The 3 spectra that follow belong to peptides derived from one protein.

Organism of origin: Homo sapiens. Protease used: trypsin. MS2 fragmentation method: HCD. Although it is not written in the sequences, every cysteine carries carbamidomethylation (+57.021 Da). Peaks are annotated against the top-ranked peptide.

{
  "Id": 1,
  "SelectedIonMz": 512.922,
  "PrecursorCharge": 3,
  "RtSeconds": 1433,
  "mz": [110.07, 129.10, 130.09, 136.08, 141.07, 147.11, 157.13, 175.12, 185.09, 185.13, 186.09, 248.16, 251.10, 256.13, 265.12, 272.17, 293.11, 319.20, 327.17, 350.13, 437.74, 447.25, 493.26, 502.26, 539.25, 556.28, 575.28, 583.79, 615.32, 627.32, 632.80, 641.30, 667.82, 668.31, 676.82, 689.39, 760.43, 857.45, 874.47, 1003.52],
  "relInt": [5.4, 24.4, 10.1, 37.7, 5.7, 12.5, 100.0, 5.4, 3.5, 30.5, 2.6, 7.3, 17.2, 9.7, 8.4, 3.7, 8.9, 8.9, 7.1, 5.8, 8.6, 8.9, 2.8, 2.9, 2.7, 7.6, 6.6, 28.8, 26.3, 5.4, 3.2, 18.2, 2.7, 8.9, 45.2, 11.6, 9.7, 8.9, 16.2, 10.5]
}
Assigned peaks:
mz,ion
147.11,y1 +K
689.39,y6
760.43,y7 +A
874.47,y8 +N
437.74,y8²⁺
1003.52,y9 +E
502.26,y9²⁺
583.79,y10²⁺ +Y
641.30,y11²⁺ +D
676.82,y12²⁺ +A
185.13,b2 +AL
129.10,y1-H2O
130.09,y1-NH3
857.45,y8-NH3
493.26,y9-H2O²⁺
575.28,y10-NH3²⁺
632.80,y11-NH3²⁺
667.82,y12-H2O²⁺
668.31,y12-NH3²⁺
157.13,a2
186.09,internal-NA
136.08,immonium Y
Likeliest peptide: ALADYENAN[+0.9840]KALDK [90%]

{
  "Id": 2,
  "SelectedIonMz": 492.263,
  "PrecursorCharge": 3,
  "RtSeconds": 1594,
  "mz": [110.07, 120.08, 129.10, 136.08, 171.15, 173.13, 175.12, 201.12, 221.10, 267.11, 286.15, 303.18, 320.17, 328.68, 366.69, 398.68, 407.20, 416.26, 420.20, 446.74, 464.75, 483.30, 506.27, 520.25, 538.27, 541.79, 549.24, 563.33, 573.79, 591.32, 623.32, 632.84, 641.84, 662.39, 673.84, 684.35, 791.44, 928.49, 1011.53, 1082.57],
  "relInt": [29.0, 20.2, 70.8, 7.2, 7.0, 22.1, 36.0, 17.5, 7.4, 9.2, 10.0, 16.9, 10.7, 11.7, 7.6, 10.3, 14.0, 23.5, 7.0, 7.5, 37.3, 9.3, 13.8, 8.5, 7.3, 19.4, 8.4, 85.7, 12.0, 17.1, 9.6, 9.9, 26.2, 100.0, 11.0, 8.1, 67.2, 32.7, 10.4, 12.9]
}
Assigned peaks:
mz,ion
175.12,y1 +R
303.18,y2 +Q
416.26,y3 +L
563.33,y4 +F
662.39,y5 +V
791.44,y6 +E
928.49,y7 +H
464.75,y7²⁺
538.27,y8²⁺ +M[+15.9949]
573.79,y9²⁺ +A
623.32,y10²⁺ +V
673.84,y11²⁺ +T
684.35,b6
407.20,b7²⁺ +E
286.15,y2-NH3
1011.53,y8-CH4SO
506.27,y8-CH4SO²⁺
1082.57,y9-CH4SO
541.79,y9-CH4SO²⁺
591.32,y10-CH4SO²⁺
641.84,y11-CH4SO²⁺
398.68,b7-NH3²⁺
173.13,internal-TV-CO
201.12,internal-TV
267.11,internal-HE
110.07,immonium H
120.08,immonium F
Likeliest peptide: KTVAM[+15.9949]HEVFLQR [99%]

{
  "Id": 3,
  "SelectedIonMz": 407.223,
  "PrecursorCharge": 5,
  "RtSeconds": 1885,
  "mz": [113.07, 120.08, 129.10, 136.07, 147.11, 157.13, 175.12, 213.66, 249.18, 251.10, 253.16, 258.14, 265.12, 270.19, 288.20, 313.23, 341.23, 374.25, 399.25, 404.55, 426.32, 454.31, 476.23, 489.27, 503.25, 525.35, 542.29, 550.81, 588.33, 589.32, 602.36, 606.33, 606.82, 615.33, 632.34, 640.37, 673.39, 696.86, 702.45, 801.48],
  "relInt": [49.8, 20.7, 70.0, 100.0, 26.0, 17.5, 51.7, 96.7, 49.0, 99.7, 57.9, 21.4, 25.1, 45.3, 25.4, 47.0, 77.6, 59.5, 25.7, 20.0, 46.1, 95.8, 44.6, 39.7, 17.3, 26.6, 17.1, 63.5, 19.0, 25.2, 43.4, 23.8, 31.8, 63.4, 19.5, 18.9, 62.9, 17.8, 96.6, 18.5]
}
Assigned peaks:
mz,ion
175.12,y1 +R
374.25,y3 +KA
489.27,y4 +D
602.36,y5 +L
673.39,y6 +A
801.48,y7 +K
550.81,y10²⁺ +NAN
615.33,y11²⁺ +E
696.86,y12²⁺ +Y
503.25,y13³⁺ +D
270.19,b2 +LR
341.23,b3 +A
454.31,b4 +L
525.35,b5 +A
640.37,b6 +D
542.29,y10-NH3²⁺
606.33,y11-H2O²⁺
606.82,y11-NH3²⁺
253.16,b2-NH3
313.23,a3
426.32,a4
136.07,immonium Y
Likeliest peptide: LRALADYENANKALDKAR [99%]

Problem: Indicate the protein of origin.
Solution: Sorting nexin-32 (SNX32, Q86XE0).

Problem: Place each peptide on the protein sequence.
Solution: KTVAMHEVFLQR (133-144), LRALADYENANKALDKAR (311-328), ALADYENANKALDK (313-326).

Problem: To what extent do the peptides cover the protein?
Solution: 30 out of 403 residues (7%).